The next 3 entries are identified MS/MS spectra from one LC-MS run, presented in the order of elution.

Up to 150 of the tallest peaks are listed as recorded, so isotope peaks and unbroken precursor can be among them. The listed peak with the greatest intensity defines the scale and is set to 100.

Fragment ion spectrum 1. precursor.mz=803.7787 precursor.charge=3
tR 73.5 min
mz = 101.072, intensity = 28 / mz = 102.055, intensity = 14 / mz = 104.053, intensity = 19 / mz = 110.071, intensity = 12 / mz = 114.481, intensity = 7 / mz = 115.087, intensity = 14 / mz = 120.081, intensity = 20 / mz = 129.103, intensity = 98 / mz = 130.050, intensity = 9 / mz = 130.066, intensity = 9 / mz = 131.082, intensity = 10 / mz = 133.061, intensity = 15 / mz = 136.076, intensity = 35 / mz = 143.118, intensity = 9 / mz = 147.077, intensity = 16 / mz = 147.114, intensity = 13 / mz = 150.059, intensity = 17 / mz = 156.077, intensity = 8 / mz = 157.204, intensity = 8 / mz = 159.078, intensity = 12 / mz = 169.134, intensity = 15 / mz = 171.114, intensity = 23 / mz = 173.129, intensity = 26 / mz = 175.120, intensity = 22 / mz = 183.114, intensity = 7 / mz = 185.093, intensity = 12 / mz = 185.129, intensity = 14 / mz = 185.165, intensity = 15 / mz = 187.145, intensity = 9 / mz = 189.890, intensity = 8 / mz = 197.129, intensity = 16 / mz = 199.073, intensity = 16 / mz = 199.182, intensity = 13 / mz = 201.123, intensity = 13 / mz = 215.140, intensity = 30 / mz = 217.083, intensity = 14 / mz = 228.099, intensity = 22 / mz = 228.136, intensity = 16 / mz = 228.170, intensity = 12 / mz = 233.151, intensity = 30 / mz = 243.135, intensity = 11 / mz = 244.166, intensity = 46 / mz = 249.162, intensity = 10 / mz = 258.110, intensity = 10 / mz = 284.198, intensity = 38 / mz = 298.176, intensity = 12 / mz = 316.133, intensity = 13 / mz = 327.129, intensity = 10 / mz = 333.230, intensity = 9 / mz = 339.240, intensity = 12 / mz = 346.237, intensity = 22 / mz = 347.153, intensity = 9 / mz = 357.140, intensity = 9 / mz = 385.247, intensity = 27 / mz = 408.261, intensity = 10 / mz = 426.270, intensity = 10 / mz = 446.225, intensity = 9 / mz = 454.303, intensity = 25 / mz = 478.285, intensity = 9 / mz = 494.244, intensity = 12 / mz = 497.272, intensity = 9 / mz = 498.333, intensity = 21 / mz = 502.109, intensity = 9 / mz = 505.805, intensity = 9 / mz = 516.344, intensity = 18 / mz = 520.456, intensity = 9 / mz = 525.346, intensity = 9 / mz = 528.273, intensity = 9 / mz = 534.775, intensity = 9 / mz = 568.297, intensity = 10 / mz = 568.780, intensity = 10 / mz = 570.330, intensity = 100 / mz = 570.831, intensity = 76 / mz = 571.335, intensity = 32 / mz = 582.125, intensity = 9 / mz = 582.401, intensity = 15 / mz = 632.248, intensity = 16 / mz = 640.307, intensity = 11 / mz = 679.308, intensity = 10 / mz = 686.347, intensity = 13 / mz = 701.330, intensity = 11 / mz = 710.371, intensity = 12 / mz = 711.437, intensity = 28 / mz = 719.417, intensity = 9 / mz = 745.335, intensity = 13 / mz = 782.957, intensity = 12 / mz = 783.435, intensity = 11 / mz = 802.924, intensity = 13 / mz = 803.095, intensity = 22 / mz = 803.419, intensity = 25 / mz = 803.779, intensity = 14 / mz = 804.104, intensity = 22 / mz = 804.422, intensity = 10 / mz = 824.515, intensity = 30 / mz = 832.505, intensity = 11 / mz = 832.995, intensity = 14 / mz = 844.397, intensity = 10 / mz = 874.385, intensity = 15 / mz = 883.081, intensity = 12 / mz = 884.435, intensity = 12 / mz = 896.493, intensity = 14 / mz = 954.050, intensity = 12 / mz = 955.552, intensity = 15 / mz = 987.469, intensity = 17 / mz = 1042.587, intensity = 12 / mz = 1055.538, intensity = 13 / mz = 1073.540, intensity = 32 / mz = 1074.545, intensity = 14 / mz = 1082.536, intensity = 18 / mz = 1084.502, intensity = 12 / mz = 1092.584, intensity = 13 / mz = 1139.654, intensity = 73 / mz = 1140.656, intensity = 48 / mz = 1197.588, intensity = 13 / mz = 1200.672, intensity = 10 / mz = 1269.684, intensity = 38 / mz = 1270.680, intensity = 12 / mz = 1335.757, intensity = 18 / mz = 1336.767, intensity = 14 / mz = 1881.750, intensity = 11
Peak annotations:
- y(1)+ +K, 147.114
- y(2)+ +P, 244.166
- y(4)+ +PL, 454.303
- y(5)+ +K, 582.401
- y(6)+ +E, 711.437
- y(7)+ +L, 824.515
- y(8)+ +M, 955.552
- y(8)++, 478.285
- y(9)+ +S, 1042.587
- y(10)+ +P, 1139.654
- y(10)++, 570.330
- y(12)+ +PV, 1335.757
- y(14)++ +KT, 782.957
- y(15)++ +V, 832.505
- b(2)+ +AS, 159.078
- b(6)+, 632.248
- b(7)+ +I, 745.335
- b(8)+ +V, 844.397
- b(10)+ +KT, 1073.540
- b(12)+ +PV, 1269.684
- y(1)-H2O+, 129.103
- y(3)-H2O+, 339.240
- b(3)-H2O+, 228.099
- b(4)-H2O+, 357.140
- b(10)-H2O+, 1055.538
- b(10)-H2O++, 528.273
- a(2)+, 131.082
- int TPV, 298.176
- int PSM, 316.133
- int VKTP, 426.270
- imm(Q), 101.072
- imm(E), 102.055
- imm(M), 104.053
- y(10)++ isotope, 570.831
- y(10)++ 2nd isotope, 571.335
- b(10)+ isotope, 1074.545
- y(10)+ isotope, 1140.656
- b(12)+ isotope, 1270.680
- y(12)+ isotope, 1336.767
Top candidate: ASSEQEIVKTPVPSMLEKPLPK at M+1 [very high]

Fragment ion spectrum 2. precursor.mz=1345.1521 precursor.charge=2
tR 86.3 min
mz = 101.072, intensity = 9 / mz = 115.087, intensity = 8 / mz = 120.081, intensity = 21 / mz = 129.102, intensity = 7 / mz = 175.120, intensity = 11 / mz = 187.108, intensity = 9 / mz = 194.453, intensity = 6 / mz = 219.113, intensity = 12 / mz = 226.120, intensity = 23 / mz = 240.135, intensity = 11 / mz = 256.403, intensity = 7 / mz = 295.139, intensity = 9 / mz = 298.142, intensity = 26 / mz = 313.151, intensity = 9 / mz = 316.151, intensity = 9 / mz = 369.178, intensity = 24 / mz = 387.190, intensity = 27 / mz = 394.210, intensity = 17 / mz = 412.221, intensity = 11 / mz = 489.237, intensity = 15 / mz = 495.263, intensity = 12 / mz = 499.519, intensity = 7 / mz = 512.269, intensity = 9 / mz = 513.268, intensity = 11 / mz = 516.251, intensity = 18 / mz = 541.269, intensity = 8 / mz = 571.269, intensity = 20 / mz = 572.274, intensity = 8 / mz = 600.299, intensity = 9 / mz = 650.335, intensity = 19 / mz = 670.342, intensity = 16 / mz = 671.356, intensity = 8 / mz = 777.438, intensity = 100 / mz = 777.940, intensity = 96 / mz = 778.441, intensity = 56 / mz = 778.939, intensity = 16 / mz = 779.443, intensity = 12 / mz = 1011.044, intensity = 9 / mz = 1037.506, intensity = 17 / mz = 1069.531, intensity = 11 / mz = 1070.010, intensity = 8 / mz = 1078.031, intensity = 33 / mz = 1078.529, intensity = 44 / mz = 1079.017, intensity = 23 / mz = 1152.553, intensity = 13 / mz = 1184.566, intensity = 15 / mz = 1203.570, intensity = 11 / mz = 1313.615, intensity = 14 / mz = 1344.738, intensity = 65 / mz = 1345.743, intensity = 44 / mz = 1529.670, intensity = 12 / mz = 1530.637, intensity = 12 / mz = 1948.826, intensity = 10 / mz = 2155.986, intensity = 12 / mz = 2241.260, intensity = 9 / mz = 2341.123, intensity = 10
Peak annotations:
- y(6)+, 650.335
- y(10)+, 1037.506
- y(11)+ +F, 1184.566
- y(12)+ +E, 1313.615
- y(14)+ +SE, 1529.670
- y(20)++, 1078.031
- b(3)+ +ESV, 316.151
- b(4)+ +A, 387.190
- y(1)-H2O+, 129.102
- y(20)-NH3++, 1069.531
- b(3)-H2O+, 298.142
- b(4)-H2O+, 369.178
- b(5)-H2O+, 516.251
- int PQS-H2O, 295.139
- int PQS, 313.151
- int PQSV, 412.221
- int PQSVT, 513.268
- imm(Q), 101.072
- imm(F), 120.081
- y(20)++ isotope, 1078.529
Top candidate: ESVAFPQSVTLSEEFSSNVSESSLK at M+1 [high]

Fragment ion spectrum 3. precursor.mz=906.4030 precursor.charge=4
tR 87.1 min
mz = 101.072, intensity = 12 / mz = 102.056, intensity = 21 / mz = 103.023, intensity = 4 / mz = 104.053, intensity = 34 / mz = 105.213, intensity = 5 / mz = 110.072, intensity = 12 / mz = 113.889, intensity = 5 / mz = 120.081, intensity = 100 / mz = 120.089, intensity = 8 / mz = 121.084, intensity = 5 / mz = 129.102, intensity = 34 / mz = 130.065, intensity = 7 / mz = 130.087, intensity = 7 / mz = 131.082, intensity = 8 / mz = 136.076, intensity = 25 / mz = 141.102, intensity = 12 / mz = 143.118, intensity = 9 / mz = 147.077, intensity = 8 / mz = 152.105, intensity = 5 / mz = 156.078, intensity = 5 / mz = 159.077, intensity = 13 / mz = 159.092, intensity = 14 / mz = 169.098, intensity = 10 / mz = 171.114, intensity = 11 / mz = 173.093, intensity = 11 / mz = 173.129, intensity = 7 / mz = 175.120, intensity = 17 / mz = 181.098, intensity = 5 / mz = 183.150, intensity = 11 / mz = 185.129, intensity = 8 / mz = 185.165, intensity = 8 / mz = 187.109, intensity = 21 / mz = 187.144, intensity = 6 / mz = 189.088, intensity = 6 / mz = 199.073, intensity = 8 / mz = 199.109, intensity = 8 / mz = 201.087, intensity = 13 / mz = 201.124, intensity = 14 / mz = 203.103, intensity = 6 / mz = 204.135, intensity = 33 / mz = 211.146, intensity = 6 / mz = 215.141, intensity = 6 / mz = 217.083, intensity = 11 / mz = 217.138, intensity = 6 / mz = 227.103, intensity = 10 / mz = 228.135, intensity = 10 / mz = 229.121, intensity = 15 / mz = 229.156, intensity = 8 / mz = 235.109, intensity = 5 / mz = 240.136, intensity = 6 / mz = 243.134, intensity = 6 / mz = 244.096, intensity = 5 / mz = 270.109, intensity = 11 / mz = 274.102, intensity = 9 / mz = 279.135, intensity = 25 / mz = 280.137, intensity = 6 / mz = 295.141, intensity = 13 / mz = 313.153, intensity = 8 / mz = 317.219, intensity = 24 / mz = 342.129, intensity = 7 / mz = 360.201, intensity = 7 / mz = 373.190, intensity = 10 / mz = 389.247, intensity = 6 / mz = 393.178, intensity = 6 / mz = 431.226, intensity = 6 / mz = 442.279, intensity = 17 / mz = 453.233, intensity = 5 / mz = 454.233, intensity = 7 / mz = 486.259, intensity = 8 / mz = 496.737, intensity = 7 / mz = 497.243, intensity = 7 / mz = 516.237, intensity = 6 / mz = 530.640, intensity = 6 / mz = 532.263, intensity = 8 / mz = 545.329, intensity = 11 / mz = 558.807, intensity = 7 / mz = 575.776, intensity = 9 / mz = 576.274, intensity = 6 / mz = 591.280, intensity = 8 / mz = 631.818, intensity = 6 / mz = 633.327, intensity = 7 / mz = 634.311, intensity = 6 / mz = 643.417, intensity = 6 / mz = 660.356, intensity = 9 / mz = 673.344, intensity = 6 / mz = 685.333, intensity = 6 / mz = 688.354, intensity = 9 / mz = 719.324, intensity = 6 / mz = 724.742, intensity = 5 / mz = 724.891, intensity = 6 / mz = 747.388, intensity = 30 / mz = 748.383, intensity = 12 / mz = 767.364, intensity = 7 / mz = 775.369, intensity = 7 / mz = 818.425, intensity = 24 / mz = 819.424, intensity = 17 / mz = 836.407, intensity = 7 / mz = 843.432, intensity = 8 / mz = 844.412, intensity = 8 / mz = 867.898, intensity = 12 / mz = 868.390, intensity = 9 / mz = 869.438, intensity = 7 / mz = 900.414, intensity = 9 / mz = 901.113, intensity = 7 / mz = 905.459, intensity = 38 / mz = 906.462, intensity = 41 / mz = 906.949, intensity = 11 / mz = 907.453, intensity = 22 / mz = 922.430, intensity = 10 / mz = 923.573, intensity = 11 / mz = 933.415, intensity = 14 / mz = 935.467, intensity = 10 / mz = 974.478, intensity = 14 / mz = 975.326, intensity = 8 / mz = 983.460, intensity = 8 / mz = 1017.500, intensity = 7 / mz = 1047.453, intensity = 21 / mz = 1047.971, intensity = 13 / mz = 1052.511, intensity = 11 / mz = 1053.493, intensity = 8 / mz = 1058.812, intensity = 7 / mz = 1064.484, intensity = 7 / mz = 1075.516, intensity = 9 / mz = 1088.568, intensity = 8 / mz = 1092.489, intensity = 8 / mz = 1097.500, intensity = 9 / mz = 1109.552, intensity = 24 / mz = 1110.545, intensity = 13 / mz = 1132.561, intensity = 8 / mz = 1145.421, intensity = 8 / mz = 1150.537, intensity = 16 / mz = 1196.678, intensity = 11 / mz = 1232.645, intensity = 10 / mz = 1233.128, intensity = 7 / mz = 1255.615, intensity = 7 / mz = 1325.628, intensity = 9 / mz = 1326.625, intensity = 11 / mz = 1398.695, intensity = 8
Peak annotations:
- y(2)+ +GK, 204.135
- y(3)+ +L, 317.219
- y(5)+ +DI, 545.329
- y(6)+ +D, 660.356
- y(7)+ +S, 747.388
- y(8)+ +A, 818.425
- y(9)++ +S, 453.233
- y(10)+ +F, 1052.511
- y(11)+ +G, 1109.552
- y(13)+ +SE, 1325.628
- b(2)+ +EV, 229.121
- b(4)+ +KE, 486.259
- b(7)++ +DLF, 431.226
- b(8)++ +M, 496.737
- b(9)++ +A, 532.263
- b(10)+ +S, 1150.537
- b(10)++, 575.776
- y(1)-H2O+, 129.102
- y(1)-NH3+, 130.087
- y(2)-NH3+, 187.109
- b(7)-H2O+, 843.432
- b(7)-NH3+, 844.412
- b(8)-H2O+, 974.478
- a(1)+, 102.056
- a(2)+, 201.124
- int EGS, 274.102
- int PED, 342.129
- int FSAS, 393.178
- imm(M), 104.053
- imm(F), 120.081
- imm(F) isotope, 121.084
- b(8)++ isotope, 497.243
- b(10)++ isotope, 576.274
- y(8)+ isotope, 819.424
- y(13)+ isotope, 1326.625
Top candidate: EVKEDLFMASPEDEGSC[+57.0215]AEAVSEGFSASDDILGK at M+3 [high]

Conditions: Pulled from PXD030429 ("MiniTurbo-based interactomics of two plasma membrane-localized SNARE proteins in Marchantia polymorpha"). Organism: Marchantia polymorpha. Streptavidin or Myc-Trap pulldown, on-bead trypsin digestion, stage-tip desalting; nanoLC C18 (EASY-nLC) coupled to Q Exactive (Plus), DDA Top10/Top15 HCD. The protease used was trypsin. The mass spectrometer used was Q Exactive, with HCD as the fragmentation method.